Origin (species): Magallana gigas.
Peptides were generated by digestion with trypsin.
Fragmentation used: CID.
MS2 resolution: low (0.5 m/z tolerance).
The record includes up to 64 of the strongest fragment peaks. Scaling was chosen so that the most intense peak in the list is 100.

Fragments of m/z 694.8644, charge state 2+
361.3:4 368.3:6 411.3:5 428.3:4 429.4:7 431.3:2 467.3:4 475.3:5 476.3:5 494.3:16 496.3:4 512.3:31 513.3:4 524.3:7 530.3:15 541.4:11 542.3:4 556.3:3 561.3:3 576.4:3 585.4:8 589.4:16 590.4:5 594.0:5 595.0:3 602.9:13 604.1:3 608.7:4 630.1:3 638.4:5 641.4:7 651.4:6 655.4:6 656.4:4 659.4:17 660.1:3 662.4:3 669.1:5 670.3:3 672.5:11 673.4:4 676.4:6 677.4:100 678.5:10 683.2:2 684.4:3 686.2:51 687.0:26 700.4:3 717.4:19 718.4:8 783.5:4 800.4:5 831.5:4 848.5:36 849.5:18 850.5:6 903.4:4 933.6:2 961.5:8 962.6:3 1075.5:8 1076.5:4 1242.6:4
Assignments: y3 361.3, b4-NH3 411.3, b4 428.3, y4 475.3, b5-NH3 524.3, b5 541.4, b5 isotope 542.3, y5 589.4, y5 isotope 590.4, y10++ 602.9, y11++ 638.4, b6-NH3 655.4, b6 672.5, b6 isotope 673.4, p-H2O++ 686.2, y6-NH3 700.4, y6 717.4, y6 isotope 718.4, b7-NH3 783.5, b7 800.4, y7-NH3 831.5, y7 848.5, y7 isotope 849.5, y8 961.5, y8 isotope 962.6, y9 1075.5, y9 isotope 1076.5, b11 1242.6
Interpretation: LAENLMQNNTLK
How sure: very high, 99%
Modified residues: none; Formula: C58H101N17O20S; Precursor error: +0.9 ppm; Share of listed intensity explained: 45%; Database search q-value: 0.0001; Precursor neutral mass: 1387.714 Da